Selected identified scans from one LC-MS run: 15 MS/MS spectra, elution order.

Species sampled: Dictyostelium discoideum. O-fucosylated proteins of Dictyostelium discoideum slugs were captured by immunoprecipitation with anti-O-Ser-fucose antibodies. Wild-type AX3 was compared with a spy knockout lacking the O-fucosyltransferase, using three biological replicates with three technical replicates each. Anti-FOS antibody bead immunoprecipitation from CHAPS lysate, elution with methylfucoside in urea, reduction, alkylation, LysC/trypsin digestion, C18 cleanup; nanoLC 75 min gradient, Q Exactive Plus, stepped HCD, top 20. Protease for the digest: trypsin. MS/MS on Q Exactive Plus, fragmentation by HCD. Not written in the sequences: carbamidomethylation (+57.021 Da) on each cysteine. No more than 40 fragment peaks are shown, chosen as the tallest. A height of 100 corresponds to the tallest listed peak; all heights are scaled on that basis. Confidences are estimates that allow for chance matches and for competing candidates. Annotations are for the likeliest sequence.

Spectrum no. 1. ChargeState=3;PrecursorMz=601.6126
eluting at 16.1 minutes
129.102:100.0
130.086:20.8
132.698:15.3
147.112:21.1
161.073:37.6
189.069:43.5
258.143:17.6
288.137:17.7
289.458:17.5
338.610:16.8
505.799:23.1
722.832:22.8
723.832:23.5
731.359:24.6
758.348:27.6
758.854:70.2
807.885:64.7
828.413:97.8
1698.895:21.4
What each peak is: 129.102 y1-H2O, 130.086 y1-NH3, 147.112 y1, 161.073 a2, 189.069 b2, 258.143 y2-H2O, 288.137 b3, 722.832 y13++, 731.359 y6, 758.348 y14++, 807.885 y15++, 828.413 y7
Suggested sequence: GMVAGDSKNDPPQETEK
P(correct): 90%

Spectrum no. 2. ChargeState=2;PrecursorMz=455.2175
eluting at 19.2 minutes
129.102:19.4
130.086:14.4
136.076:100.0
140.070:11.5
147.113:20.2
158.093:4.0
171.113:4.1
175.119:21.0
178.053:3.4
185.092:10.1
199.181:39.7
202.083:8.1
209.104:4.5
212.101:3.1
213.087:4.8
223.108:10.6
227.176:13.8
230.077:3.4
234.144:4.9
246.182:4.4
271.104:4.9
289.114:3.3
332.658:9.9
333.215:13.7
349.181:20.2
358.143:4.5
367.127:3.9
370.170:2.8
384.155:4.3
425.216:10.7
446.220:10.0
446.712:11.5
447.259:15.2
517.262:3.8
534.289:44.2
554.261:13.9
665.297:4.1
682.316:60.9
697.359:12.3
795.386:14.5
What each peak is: 129.102 y1-H2O, 130.086 y1-NH3, 136.076 imm. Y, 147.113 y1, 185.092 a2, 202.083 SN internal, 213.087 b2, 246.182 y2, 271.104 SNS-H2O internal, 289.114 SNS internal, 333.215 y3, 349.181 y6++, 358.143 b3-H2O, 446.220 prec-H2O++, 446.712 prec-NH3++, 447.259 y4, 517.262 y5-NH3, 534.289 y5, 697.359 y6
Suggested sequence: [Gln->pyro-Glu]-QTYSNSVK
P(correct): 99%
Protein: Uncharacterized protein DDB_G0290685 (DDB_G0290685, Q54G14)
Position in protein: 61-68

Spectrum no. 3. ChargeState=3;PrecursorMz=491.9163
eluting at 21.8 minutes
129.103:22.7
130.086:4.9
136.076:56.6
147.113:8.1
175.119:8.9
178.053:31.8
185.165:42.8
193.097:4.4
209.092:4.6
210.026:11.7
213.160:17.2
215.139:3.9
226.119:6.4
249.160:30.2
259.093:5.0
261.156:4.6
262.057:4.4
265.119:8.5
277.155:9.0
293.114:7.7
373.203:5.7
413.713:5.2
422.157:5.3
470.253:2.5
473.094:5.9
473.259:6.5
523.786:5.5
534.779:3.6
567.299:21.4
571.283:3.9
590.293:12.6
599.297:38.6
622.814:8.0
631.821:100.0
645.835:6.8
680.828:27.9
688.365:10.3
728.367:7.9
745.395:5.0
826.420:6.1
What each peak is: 129.103 y1-H2O, 130.086 y1-NH3, 136.076 imm. Y, 147.113 y1, 249.160 a2, 261.156 y2, 277.155 b2, 413.713 y7++, 422.157 YEE internal, 470.253 y8++, 534.779 y9++, 590.293 y10-H2O++, 599.297 y10++, 680.828 y11++, 826.420 y7
Suggested sequence: LYEEIHNSNLNK
P(correct): 99%
Protein: cAMP-inducible prespore protein D7 (D7, P54682)
Position in protein: 602-613

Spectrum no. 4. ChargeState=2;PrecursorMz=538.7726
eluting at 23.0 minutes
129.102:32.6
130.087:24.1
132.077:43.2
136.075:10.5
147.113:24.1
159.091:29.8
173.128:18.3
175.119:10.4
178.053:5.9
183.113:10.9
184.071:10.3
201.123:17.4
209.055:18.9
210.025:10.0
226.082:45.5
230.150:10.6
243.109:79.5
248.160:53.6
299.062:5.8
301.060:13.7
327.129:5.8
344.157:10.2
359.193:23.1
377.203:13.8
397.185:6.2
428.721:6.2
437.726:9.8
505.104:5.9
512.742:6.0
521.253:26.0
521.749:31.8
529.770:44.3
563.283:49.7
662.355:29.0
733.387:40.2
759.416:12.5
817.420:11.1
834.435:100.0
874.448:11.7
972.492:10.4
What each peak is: 129.102 y1-H2O, 130.087 y1-NH3, 147.113 y1, 159.091 imm. W, 226.082 b2-NH3, 230.150 y2-H2O, 243.109 b2, 248.160 y2, 327.129 b3-NH3, 344.157 b3, 359.193 y3-H2O, 377.203 y3, 397.185 b4-H2O, 529.770 prec-H2O++, 563.283 y4, 662.355 y5, 733.387 y6, 834.435 y7
Suggested sequence: NQTAVWETK
P(correct): 99%
Protein: ATP synthase peripheral stalk subunit OSCP, mitochondrial (atp5po, Q54RA8)
Position in protein: 274-282

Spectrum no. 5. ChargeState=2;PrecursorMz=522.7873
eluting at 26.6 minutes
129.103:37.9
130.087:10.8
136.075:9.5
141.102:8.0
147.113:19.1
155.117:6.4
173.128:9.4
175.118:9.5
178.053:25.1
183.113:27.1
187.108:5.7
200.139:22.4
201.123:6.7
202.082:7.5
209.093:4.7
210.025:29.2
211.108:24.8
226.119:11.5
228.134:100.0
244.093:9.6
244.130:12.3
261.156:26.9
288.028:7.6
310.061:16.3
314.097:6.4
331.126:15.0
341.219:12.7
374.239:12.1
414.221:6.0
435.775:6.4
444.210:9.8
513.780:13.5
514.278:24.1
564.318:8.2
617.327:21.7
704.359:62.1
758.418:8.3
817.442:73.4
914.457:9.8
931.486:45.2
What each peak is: 129.103 y1-H2O, 130.087 y1-NH3, 147.113 y1, 173.128 LS-CO internal, 183.113 LS-H2O internal, 200.139 a2, 201.123 LS internal, 202.082 SN internal, 211.108 b2-NH3, 228.134 b2, 244.093 NE internal, 244.130 y2-NH3, 261.156 y2, 331.126 SNE internal, 341.219 b3, 374.239 y3, 444.210 LSNE internal, 513.780 prec-H2O++, 514.278 prec-NH3++, 617.327 y5, 704.359 y6, 817.442 y7, 914.457 y8-NH3, 931.486 y8
Suggested sequence: INLSNELNK
P(correct): 99%
Protein: V-type proton ATPase subunit E (vatE, O00780)
Position in protein: 68-76

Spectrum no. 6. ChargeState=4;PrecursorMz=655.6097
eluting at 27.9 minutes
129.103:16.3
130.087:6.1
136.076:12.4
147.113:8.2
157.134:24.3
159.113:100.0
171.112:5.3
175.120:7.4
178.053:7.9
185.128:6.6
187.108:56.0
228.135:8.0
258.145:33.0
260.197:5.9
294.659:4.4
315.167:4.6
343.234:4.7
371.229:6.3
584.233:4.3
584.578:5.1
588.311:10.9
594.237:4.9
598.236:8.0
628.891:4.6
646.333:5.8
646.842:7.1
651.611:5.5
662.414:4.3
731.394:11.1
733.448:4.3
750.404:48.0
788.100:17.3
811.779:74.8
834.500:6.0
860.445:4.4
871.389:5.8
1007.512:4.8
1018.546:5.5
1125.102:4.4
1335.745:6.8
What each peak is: 129.103 y1-H2O, 130.087 y1-NH3, 147.113 y1, 157.134 AI-CO internal, 159.113 a2, 171.112 VA internal, 185.128 AI internal, 187.108 b2, 228.135 IGG internal, 258.145 b3, 260.197 y2, 315.167 VTN internal, 343.234 a4, 371.229 b4, 662.414 y6, 731.394 y21+++, 733.448 y7, 750.404 y22+++, 788.100 y23+++, 811.779 y24+++, 834.500 y8, 1018.546 y19++, 1125.102 y22++, 1335.745 y13
Suggested sequence: SVAIGGVTNNDKKPTTTTTATTSILK
P(correct): 90%
Protein: Nuclear pore complex protein DDB_G0274915 (DDB_G0274915, Q555D2)
Position in protein: 218-243

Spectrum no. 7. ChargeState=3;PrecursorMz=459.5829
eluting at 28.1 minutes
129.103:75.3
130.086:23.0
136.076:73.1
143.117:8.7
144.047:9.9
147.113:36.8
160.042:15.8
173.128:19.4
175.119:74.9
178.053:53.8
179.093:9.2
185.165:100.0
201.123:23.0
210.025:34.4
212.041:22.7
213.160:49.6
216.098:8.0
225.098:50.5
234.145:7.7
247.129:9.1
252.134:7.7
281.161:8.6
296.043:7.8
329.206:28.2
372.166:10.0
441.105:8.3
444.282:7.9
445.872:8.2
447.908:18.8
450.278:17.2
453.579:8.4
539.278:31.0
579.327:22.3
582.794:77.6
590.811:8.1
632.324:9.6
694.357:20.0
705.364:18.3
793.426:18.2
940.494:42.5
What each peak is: 175.119 y1, 185.165 a2, 213.160 b2, 225.098 SH internal, 281.161 y4-H2O++, 372.166 SHF internal, 450.278 y3, 453.579 prec-H2O+++, 539.278 y8++, 579.327 y4, 582.794 y9++, 632.324 y10++, 694.357 y5, 793.426 y6, 940.494 y7
Suggested sequence: LVSHFVDEFKR
P(correct): 99%
Protein: Heat shock cognate 70 kDa protein 1 (hspB, P36415)
Position in protein: 235-245

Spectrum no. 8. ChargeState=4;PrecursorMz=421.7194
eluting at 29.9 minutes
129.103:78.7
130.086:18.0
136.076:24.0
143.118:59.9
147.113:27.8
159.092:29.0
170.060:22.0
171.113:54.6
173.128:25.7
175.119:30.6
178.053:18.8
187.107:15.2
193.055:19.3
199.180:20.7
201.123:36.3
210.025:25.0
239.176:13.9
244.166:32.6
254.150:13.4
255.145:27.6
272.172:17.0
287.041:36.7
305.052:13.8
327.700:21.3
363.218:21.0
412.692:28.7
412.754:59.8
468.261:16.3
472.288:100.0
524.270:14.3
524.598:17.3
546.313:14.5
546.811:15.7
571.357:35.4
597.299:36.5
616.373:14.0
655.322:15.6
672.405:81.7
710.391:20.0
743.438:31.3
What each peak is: 129.103 y1-H2O, 130.086 y1-NH3, 147.113 y1, 244.166 y2, 363.218 y3-H2O, 468.261 y4, 524.270 y13+++, 597.299 y5, 710.391 y6
Suggested sequence: IKICLDCALESHPK
P(correct): 90%
Protein: B box-type domain-containing protein (DDB_G0283255, Q54RD1)
Position in protein: 300-313

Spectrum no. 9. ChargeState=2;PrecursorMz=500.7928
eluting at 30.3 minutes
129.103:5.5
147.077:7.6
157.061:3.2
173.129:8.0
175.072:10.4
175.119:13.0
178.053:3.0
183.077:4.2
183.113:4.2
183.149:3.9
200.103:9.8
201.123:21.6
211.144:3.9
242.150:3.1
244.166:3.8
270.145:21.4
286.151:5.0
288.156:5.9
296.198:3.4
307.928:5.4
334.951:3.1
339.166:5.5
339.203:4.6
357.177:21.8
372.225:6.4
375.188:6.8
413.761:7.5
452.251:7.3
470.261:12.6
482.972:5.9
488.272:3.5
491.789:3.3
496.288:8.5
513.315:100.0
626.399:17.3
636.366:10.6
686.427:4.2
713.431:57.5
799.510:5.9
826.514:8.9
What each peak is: 147.077 a2, 157.061 b2-H2O, 173.129 SI-CO internal, 175.072 b2, 175.119 y1, 183.113 SI-H2O internal, 183.149 IP-CO internal, 201.123 SI internal, 211.144 IP internal, 242.150 LQ internal, 270.145 b3-H2O, 286.151 y2-NH3, 288.156 b3, 339.203 PLQ internal, 357.177 b4-H2O, 375.188 b4, 413.761 y7++, 470.261 b5-H2O, 488.272 b5, 491.789 prec-H2O++, 496.288 y4-NH3, 513.315 y4, 626.399 y5, 713.431 y6, 826.514 y7
Suggested sequence: SSISIPLQR
P(correct): 99%
Protein: Ubiquitin-like domain-containing protein (DDB_G0283971, Q54QA5)
Position in protein: 35-43

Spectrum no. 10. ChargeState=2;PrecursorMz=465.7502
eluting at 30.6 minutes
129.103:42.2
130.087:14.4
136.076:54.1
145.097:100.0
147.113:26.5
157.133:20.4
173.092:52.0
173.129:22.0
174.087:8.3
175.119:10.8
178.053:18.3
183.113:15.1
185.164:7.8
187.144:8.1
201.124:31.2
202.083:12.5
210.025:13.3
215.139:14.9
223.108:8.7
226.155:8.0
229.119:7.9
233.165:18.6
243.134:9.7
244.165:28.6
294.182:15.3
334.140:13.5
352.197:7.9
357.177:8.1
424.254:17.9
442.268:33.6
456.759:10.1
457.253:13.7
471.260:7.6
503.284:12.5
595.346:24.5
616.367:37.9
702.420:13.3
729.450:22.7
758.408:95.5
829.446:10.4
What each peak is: 129.103 y1-H2O, 130.087 y1-NH3, 136.076 imm. Y, 145.097 a2, 147.113 y1, 173.092 b2, 187.144 TL-CO internal, 215.139 TL internal, 294.182 y2, 595.346 y5, 758.408 y6, 829.446 y7
Suggested sequence: TAYSTLFK
P(correct): 99%
Protein: Annexin A7 (nxnA, P24639)
Position in protein: 431-438

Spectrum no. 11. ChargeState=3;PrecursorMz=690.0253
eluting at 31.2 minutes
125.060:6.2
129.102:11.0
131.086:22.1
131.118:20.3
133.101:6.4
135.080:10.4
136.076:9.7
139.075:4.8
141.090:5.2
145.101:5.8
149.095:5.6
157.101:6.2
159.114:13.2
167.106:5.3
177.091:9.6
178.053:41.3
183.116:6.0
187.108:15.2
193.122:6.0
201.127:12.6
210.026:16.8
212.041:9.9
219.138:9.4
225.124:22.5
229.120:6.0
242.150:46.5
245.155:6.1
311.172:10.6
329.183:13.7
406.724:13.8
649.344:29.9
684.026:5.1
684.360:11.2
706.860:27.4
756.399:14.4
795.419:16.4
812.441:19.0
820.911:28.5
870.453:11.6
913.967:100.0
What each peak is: 159.114 SV-CO internal, 187.108 SV internal, 225.124 b2-NH3, 229.120 VE internal, 242.150 b2, 311.172 b3-H2O, 329.183 b3, 406.724 y7++, 649.344 y12++, 684.026 prec-H2O+++, 684.360 prec-NH3+++, 706.860 y13++, 756.399 y14++, 795.419 y7-NH3, 812.441 y7, 820.911 y15++, 870.453 y16++, 913.967 y17++
Suggested sequence: LQSVEVDGSEVIPGETRPR
P(correct): 90%
Protein: Fatty acyl-CoA synthetase A (fcsA, Q55DR6)
Position in protein: 19-37

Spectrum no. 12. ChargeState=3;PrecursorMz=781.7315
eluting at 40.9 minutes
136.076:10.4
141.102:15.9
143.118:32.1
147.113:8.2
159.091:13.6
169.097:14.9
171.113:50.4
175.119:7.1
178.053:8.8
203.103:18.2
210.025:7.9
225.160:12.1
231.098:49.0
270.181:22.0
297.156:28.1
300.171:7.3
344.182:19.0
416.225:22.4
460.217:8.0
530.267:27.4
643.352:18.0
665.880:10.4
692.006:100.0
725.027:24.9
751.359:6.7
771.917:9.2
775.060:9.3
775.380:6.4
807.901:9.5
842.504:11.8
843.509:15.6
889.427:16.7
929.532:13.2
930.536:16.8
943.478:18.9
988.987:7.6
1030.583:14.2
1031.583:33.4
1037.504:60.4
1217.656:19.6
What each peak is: 136.076 imm. Y, 143.118 a2, 171.113 b2, 175.119 y1, 270.181 b3, 297.156 PAQ internal, 416.225 y4, 460.217 PAQY internal, 530.267 y5, 643.352 y6, 692.006 y18+++, 725.027 y19+++, 751.359 y13++, 807.901 y14++, 889.427 y15++, 943.478 y8, 988.987 y17++, 1037.504 y18++
Suggested sequence: AVVPAQYLDDNTIYHLNPSGR
P(correct): 99%
Protein: S-adenosylmethionine synthase (metK, Q54F07)
Position in protein: 216-236
Looks chimeric with: TELWTSPVEGTIVK [z=2] - 147.113 y1, 231.098 b2, 344.182 b3, 842.504 y8, 929.532 y9, 1030.583 y10

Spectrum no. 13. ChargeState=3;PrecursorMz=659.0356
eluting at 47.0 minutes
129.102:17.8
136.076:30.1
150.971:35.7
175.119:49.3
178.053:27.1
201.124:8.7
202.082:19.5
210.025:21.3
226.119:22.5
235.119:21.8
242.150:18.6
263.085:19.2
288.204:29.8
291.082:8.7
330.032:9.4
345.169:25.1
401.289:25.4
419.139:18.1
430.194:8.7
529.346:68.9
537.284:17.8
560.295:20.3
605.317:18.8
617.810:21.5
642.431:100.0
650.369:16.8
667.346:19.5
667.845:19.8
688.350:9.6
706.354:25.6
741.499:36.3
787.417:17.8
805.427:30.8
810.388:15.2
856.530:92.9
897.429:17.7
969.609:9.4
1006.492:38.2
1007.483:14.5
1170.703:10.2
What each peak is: 175.119 y1, 201.124 TV internal, 202.082 SN internal, 226.119 PQ internal, 235.119 b2, 242.150 QI internal, 288.204 y2, 345.169 b3-H2O, 401.289 y3, 430.194 SNLD internal, 529.346 y4, 560.295 b10++, 617.810 b11++, 642.431 y5, 667.346 b12++, 667.845 b12++ iso1, 688.350 b6-H2O, 706.354 b6, 741.499 y6, 787.417 b7-H2O, 805.427 b7, 856.530 y7, 969.609 y8, 1006.492 b9, 1170.703 y10
Suggested sequence: HPQIETVSNLDVLQILR
P(correct): 99%
Protein: Small ribosomal subunit protein eS10 (rps10, O77082)
Position in protein: 33-49

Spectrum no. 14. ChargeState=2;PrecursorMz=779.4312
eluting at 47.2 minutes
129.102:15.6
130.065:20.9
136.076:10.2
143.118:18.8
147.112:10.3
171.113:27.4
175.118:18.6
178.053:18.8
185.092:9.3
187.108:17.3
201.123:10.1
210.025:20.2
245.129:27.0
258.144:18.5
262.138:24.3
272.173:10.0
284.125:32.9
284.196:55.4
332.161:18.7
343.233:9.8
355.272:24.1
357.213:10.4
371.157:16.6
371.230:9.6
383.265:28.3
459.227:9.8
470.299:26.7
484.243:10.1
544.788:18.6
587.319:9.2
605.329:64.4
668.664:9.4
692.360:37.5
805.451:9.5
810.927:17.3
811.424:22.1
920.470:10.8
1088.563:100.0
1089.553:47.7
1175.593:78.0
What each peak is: 129.102 y1-H2O, 143.118 a2, 147.112 y1, 171.113 b2, 185.092 SP internal, 187.108 VS internal, 201.123 IS internal, 245.129 PF internal, 262.138 y2, 284.125 PAD internal, 284.196 b3, 332.161 SPF internal, 355.272 a4, 357.213 GIVS internal, 371.157 SPAD internal, 383.265 b4, 459.227 PFVD internal, 470.299 b5, 484.243 PADIS internal, 544.788 y10++, 587.319 y5-H2O, 605.329 y5, 692.360 y6, 805.451 y7, 920.470 y8, 1088.563 y10, 1175.593 y11
Suggested sequence: LGIVSPADISPFVDK
P(correct): 99%
Protein: Transportin (tnpo, Q55CQ7)
Position in protein: 814-828

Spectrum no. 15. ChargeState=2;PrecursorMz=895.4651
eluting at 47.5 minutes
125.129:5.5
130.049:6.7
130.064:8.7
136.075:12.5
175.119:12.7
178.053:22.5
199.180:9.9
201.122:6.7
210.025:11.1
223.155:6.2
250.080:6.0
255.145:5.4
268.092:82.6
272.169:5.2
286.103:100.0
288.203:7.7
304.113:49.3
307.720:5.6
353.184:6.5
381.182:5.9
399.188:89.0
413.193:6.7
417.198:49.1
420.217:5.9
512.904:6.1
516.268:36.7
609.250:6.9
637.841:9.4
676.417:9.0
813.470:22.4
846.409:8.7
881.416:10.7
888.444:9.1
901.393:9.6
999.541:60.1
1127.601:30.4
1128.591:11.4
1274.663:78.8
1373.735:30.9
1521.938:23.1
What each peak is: 130.049 b1, 175.119 y1, 201.122 SL internal, 286.103 b3-H2O, 288.203 y2, 304.113 b3, 399.188 b4-H2O, 413.193 FQH internal, 417.198 b4, 516.268 b5, 637.841 y10++, 813.470 y6, 999.541 y8, 1127.601 y9, 1274.663 y10, 1373.735 y11
Suggested sequence: [Acetyl]-SSSLVFQGEFQHIIR
P(correct): 99%
Protein: Small ribosomal subunit protein uS13 (rps18, Q869U7)
Position in protein: 2-16